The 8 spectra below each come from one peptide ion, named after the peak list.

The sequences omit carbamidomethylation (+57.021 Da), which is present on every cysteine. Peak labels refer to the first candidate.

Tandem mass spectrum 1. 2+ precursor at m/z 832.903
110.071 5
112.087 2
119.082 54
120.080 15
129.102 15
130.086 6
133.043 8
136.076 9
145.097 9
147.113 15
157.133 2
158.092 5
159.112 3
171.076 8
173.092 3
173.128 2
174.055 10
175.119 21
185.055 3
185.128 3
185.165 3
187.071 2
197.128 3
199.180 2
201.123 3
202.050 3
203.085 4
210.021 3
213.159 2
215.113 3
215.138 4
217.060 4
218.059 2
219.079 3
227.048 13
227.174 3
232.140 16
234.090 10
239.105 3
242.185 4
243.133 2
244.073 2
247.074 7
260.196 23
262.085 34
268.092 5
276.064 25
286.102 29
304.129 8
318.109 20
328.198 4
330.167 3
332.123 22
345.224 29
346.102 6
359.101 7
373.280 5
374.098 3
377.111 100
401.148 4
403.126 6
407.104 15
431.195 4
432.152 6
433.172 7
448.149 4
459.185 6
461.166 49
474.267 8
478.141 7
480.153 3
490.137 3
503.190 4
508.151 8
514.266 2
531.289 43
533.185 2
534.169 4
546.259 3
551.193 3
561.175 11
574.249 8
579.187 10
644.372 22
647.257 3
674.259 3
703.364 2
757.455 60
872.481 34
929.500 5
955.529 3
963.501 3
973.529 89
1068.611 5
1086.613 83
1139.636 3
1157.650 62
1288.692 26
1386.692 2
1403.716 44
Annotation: 175.12 -> y1, 232.14 -> y2, 345.22 -> y3, 474.27 -> y4, 531.29 -> y5, 644.37 -> y6, 757.46 -> y7, 872.48 -> y8, 973.53 -> y9, 1086.61 -> y10, 1157.65 -> y11, 1288.69 -> y12, 1403.72 -> y13, 262.09 -> b2, 377.11 -> b3, 508.15 -> b4, 579.19 -> b5, 158.09 -> y1-NH3, 215.11 -> y2-NH3, 328.20 -> y3-NH3, 514.27 -> y5-NH3, 1068.61 -> y10-H2O, 1139.64 -> y11-H2O, 1386.69 -> y13-NH3, 244.07 -> b2-H2O, 359.10 -> b3-H2O, 490.14 -> b4-H2O, 561.18 -> b5-H2O, 674.26 -> b6-H2O, 234.09 -> a2, 480.15 -> a4, 551.19 -> a5, 157.13 -> int(AL-CO), 185.13 -> int(AL), 187.07 -> int(GE), 197.13 -> int(LT-H2O), 199.18 -> int(LL-CO), 203.09 -> int(MA), 215.14 -> int(LT), 219.08 -> int(DM-CO), 227.17 -> int(LL), 243.13 -> int(EL), 247.07 -> int(DM), 276.06 -> int(CD), 318.11 -> int(DMA), 330.17 -> int(LTD), 407.10 -> int(CDM), 431.20 -> int(DMAL), 478.14 -> int(CDMA), 112.09 -> R-NH3 immonium, 133.04 -> C(cam) immonium
Proposed peptide: TCDMALTDLLGELGR (prob. 0.99)
Bonds covered: 13 of 14 | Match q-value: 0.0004

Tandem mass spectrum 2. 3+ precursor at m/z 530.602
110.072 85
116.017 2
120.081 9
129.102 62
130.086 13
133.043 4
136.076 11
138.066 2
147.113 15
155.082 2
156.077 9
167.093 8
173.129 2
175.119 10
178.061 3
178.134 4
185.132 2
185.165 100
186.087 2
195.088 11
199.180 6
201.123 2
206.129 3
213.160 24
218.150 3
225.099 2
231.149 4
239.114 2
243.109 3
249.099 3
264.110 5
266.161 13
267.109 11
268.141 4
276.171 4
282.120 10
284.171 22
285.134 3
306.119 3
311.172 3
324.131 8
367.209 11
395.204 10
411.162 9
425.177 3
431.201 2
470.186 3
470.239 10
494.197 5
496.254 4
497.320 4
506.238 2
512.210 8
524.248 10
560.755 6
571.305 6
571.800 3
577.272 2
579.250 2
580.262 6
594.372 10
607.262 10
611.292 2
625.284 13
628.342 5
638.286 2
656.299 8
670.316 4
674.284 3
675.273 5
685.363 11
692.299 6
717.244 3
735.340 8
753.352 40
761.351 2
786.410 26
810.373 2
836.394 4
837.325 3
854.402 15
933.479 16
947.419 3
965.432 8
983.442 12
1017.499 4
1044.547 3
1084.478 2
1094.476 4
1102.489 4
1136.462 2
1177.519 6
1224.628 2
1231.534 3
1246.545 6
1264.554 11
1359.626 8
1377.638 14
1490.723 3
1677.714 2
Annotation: 147.11 -> y1, 284.17 -> y2, 470.24 -> y4, 656.30 -> y6, 753.35 -> y7, 854.40 -> y8, 983.44 -> y9, 560.76 -> y10++, 1177.52 -> y11, 1264.55 -> y12, 1377.64 -> y13, 1490.72 -> y14, 213.16 -> b2, 129.10 -> y1-H2O, 130.09 -> y1-NH3, 266.16 -> y2-H2O, 395.20 -> y3-H2O, 638.29 -> y6-H2O, 735.34 -> y7-H2O, 836.39 -> y8-H2O, 965.43 -> y9-H2O, 1102.49 -> y10-H2O, 580.26 -> y11-H2O++, 1246.55 -> y12-H2O, 1359.63 -> y13-H2O, 185.17 -> a2, 155.08 -> int(PG), 167.09 -> int(GH-CO), 173.13 -> int(LS-CO), 195.09 -> int(GH), 201.12 -> int(LS), 239.11 -> int(HE-CO), 249.10 -> int(HE-H2O), 264.11 -> int(SGH-H2O), 267.11 -> int(HE), 282.12 -> int(SGH), 306.12 -> int(GHE-H2O), 324.13 -> int(GHE), 411.16 -> int(SGHE), 425.18 -> int(GHET), 470.19 -> int(PGEGE), 110.07 -> H immonium
Proposed peptide: VILSGHETPGEGEHK (prob. 0.99)
Bonds covered: 12 of 14 | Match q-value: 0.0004

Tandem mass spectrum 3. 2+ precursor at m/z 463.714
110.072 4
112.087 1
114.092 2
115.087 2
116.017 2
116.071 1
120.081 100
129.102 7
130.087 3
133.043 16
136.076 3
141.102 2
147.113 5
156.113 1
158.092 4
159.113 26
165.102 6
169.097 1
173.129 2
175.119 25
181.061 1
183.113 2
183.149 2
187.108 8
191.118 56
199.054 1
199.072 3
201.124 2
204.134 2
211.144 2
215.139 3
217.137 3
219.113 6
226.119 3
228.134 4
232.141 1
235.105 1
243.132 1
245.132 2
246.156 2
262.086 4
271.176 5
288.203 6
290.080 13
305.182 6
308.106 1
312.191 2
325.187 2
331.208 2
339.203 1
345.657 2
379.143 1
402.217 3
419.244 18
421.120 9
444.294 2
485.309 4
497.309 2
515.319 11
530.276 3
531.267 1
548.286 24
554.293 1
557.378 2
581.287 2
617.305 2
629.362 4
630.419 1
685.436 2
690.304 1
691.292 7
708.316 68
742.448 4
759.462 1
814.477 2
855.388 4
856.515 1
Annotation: 175.12 -> y1, 288.20 -> y2, 419.24 -> y3, 548.29 -> y4, 708.32 -> y5, 855.39 -> y6, 219.11 -> b2, 379.14 -> b3, 158.09 -> y1-NH3, 271.18 -> y2-NH3, 402.22 -> y3-NH3, 530.28 -> y4-H2O, 690.30 -> y5-H2O, 691.29 -> y5-NH3, 345.66 -> y5-H2O++, 191.12 -> a2, 217.14 -> int(ML-CO), 245.13 -> int(ML), 262.09 -> int(CE-CO), 290.08 -> int(CE), 308.11 -> int(FC), 421.12 -> int(CEM), 112.09 -> R-NH3 immonium, 120.08 -> F immonium, 133.04 -> C(cam) immonium
Proposed peptide: AFCEMLR (prob. 0.99)
Bonds covered: 6 of 6 | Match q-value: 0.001

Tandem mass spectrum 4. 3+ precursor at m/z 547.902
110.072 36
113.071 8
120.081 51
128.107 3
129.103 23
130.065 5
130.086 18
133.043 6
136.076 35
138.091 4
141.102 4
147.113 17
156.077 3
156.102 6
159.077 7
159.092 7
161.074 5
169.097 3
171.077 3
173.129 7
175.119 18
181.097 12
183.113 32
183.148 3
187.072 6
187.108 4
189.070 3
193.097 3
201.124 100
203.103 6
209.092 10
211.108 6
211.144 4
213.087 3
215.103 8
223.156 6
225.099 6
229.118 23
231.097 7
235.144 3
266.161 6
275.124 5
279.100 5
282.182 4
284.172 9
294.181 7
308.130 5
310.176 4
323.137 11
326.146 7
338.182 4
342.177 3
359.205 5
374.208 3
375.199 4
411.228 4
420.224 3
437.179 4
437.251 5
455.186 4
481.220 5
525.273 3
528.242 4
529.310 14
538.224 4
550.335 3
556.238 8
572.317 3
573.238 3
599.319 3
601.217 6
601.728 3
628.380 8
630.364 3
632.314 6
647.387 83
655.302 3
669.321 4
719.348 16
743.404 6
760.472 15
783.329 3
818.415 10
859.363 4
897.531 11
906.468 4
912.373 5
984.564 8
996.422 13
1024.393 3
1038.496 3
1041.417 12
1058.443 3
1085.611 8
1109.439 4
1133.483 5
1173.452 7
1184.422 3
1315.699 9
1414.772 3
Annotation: 147.11 -> y1, 294.18 -> y2, 859.36 -> y6, 996.42 -> y7, 1133.48 -> y8, 209.09 -> b2, 323.14 -> b3, 783.33 -> b6, 912.37 -> b7, 1041.42 -> b8, 129.10 -> y1-H2O, 130.09 -> y1-NH3, 1024.39 -> b8-NH3, 1184.42 -> b9-NH3, 181.10 -> a2, 110.07 -> H immonium, 120.08 -> F immonium, 133.04 -> C(cam) immonium, 159.09 -> W immonium
Proposed peptide: (pyro)-QPNWHHEECFFK (prob. 0.99)
Bonds covered: 9 of 11 | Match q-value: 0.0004

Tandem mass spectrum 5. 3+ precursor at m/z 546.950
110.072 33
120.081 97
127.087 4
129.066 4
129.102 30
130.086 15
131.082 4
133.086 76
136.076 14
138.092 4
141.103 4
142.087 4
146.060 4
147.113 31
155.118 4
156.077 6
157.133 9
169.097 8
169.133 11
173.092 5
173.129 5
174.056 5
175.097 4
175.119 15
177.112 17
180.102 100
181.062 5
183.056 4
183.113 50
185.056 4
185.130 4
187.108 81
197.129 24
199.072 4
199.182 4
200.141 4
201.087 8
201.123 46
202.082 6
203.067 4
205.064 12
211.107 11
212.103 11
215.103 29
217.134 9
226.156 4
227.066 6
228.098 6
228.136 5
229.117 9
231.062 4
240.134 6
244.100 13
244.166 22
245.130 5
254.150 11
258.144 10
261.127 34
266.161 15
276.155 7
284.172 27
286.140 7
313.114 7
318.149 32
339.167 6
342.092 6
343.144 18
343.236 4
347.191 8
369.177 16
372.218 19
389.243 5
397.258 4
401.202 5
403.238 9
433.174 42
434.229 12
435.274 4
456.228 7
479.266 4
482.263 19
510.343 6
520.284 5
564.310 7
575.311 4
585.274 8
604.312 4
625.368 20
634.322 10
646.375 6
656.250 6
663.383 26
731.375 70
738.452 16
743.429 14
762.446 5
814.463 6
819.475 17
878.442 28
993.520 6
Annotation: 147.11 -> y1, 284.17 -> y2, 397.26 -> y3, 510.34 -> y4, 625.37 -> y5, 738.45 -> y6, 229.12 -> b2, 129.10 -> y1-H2O, 130.09 -> y1-NH3, 266.16 -> y2-H2O, 575.31 -> y10-H2O++, 211.11 -> b2-H2O, 339.17 -> b3-H2O, 656.25 -> b6-H2O, 201.12 -> a2, 110.07 -> H immonium
Proposed peptide: EVQDDSNLLDLIHK (prob. 0.99)
Bonds covered: 7 of 13 | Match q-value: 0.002

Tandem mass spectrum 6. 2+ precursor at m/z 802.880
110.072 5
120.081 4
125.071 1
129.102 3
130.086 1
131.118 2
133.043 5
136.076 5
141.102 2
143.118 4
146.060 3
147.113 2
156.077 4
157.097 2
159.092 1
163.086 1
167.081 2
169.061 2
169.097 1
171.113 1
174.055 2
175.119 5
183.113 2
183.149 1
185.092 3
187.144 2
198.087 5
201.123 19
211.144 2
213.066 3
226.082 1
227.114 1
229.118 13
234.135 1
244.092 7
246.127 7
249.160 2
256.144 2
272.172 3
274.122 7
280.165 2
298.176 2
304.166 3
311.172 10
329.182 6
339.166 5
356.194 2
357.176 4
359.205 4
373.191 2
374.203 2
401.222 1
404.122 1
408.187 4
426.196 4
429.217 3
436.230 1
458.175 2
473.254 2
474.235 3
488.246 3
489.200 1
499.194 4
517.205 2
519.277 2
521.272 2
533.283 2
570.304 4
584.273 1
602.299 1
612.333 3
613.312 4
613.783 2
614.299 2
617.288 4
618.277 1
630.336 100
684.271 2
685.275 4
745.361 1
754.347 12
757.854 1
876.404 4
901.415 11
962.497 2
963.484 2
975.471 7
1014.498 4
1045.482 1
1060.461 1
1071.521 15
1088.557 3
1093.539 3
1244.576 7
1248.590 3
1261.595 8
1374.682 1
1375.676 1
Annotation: 175.12 -> y1, 436.23 -> y4, 533.28 -> y5, 630.34 -> y6, 745.36 -> y7, 876.40 -> y8, 975.47 -> y9, 488.25 -> y9++, 1088.56 -> y10, 1248.59 -> y11, 244.09 -> b3, 357.18 -> b4, 517.21 -> b5, 613.31 -> y6-NH3, 1071.52 -> y10-NH3, 169.06 -> b2-H2O, 226.08 -> b3-H2O, 339.17 -> b4-H2O, 499.19 -> b5-H2O, 329.18 -> a4, 143.12 -> int(GI-CO), 171.11 -> int(GI), 246.13 -> int(IC-CO), 274.12 -> int(IC), 373.19 -> int(CIV), 120.08 -> F immonium, 133.04 -> C(cam) immonium
Proposed peptide: EGGICIVMDPPFGGR (prob. 0.99)
Bonds covered: 10 of 14 | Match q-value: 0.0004

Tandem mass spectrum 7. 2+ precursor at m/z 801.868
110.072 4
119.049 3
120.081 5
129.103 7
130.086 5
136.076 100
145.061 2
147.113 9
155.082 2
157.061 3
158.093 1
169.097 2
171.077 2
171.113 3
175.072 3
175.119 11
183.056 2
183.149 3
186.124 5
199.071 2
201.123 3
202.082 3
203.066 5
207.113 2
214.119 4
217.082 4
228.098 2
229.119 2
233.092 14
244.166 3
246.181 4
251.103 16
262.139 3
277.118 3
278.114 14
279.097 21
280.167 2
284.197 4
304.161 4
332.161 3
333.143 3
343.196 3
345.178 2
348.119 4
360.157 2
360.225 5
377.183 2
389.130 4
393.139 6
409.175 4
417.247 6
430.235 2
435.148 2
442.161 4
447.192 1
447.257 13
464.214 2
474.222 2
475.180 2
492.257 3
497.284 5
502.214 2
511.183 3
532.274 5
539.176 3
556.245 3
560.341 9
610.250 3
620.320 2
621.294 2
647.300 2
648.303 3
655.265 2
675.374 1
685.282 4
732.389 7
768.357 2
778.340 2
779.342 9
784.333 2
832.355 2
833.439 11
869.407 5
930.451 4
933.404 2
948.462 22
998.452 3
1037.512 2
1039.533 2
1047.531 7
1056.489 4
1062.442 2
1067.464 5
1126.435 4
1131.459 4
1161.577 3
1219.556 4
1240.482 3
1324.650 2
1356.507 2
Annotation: 147.11 -> y1, 246.18 -> y2, 360.23 -> y3, 447.26 -> y4, 560.34 -> y5, 675.37 -> y6, 732.39 -> y7, 833.44 -> y8, 948.46 -> y9, 1047.53 -> y10, 1161.58 -> y11, 1324.65 -> y12, 279.10 -> b2, 442.16 -> b3, 129.10 -> y1-H2O, 130.09 -> y1-NH3, 343.20 -> y3-NH3, 430.24 -> y4-NH3, 930.45 -> y9-H2O, 539.18 -> b4-NH3, 251.10 -> a2, 186.12 -> int(NV-CO), 199.07 -> int(DT-H2O), 201.12 -> int(IS), 202.08 -> int(SN), 214.12 -> int(NV), 217.08 -> int(DT), 229.12 -> int(DI), 278.11 -> int(YN), 377.18 -> int(YNV), 389.13 -> int(DTGD), 393.14 -> int(DYN), 136.08 -> Y immonium
Proposed peptide: YDYNVDTGDISNVK (prob. 0.99)
Bonds covered: 12 of 13 | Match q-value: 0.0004

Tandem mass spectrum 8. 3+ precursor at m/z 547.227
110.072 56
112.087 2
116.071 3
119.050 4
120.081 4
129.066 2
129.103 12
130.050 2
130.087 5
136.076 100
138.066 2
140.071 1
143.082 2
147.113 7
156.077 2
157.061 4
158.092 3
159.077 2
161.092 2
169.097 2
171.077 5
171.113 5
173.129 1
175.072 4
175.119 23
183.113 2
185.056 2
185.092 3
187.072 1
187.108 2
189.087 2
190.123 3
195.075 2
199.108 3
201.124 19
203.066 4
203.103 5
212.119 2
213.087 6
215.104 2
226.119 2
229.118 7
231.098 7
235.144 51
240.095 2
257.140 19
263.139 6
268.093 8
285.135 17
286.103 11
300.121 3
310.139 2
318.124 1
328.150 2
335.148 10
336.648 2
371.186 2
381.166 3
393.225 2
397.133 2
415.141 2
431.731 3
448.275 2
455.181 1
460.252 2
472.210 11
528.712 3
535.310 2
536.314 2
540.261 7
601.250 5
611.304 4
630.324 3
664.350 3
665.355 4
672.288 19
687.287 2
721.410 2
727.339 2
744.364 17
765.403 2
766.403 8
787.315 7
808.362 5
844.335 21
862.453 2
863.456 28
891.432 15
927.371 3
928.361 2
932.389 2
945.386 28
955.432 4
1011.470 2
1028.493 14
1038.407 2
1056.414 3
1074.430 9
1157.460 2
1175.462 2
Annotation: 175.12 -> y1, 335.15 -> y2, 472.21 -> y3, 601.25 -> y4, 672.29 -> y5, 336.65 -> y5++, 787.32 -> y6, 844.34 -> y7, 945.39 -> y8, 1074.43 -> y9, 263.14 -> b2, 158.09 -> y1-NH3, 318.12 -> y2-NH3, 455.18 -> y3-NH3, 927.37 -> y8-H2O, 928.36 -> y8-NH3, 1056.41 -> y9-H2O, 528.71 -> y9-H2O++, 1157.46 -> y10-H2O, 235.14 -> a2, 159.08 -> int(TG), 161.09 -> int(ST-CO), 171.08 -> int(ST-H2O), 175.07 -> int(DS-CO), 185.06 -> int(DS-H2O), 187.07 -> int(DA), 187.11 -> int(VD-CO), 189.09 -> int(ST), 203.07 -> int(DS), 203.10 -> int(TE-CO), 213.09 -> int(TE-H2O), 215.10 -> int(VD), 231.10 -> int(TE), 110.07 -> H immonium, 112.09 -> R-NH3 immonium, 136.08 -> Y immonium
Proposed peptide: YVDSTETGDAEHCR (prob. 0.99)
Bonds covered: 10 of 13 | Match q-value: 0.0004

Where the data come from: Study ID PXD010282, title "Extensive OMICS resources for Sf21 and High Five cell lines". The study covers Spodoptera frugiperda and Trichoplusia ni. Digest: trypsin. Note that fragments of known charge are reported as if singly charged.